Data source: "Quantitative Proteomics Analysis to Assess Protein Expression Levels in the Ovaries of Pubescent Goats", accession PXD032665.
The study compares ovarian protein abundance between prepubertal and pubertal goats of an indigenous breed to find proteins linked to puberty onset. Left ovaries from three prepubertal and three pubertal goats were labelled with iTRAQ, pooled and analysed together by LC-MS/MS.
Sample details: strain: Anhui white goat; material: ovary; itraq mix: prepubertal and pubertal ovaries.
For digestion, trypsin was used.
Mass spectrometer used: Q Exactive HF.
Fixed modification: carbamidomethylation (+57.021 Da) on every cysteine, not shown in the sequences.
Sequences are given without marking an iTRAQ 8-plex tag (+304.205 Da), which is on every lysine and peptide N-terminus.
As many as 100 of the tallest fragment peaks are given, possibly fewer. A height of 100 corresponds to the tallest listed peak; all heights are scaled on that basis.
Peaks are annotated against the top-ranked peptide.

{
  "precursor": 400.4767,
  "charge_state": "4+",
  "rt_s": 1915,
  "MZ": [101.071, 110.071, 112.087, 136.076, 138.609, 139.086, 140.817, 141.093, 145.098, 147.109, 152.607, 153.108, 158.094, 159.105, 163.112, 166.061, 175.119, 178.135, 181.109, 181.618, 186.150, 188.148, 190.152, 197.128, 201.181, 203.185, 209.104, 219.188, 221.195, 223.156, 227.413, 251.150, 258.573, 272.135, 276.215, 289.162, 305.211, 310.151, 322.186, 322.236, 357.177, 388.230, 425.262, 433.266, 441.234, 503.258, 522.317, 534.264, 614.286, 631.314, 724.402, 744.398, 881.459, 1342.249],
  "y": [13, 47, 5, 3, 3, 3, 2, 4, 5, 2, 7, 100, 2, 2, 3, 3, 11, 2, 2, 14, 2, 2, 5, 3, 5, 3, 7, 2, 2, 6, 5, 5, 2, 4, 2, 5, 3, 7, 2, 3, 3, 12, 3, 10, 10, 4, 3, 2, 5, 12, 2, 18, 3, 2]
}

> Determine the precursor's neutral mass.
1597.878 Da [(m/z − 1.00728) × 4].

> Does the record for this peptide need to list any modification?
No modification to report.

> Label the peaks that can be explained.
175.119 (y(1) +R) | 289.162 (y(2) +N) | 388.230 (y(3) +V) | 503.258 (y(4) +D) | 631.314 (y(5) +Q) | 744.398 (y(6) +L) | 881.459 (y(7) +H) | 441.234 (y(7)++) | 433.266 (b(1) +Q) | 158.094 (y(1)-NH3) | 272.135 (y(2)-NH3) | 614.286 (y(5)-NH3) | 310.151 (internal-TAH) | 322.186 (internal-AHL) | 357.177 (internal-LQD) | 101.071 (immonium Q) | 110.071 (immonium H) | 112.087 (immonium R-NH3) | 305.211 (whole tag)

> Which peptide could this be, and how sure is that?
{"QLTAHLQDVNR": "99%"}

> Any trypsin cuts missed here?
No site was missed.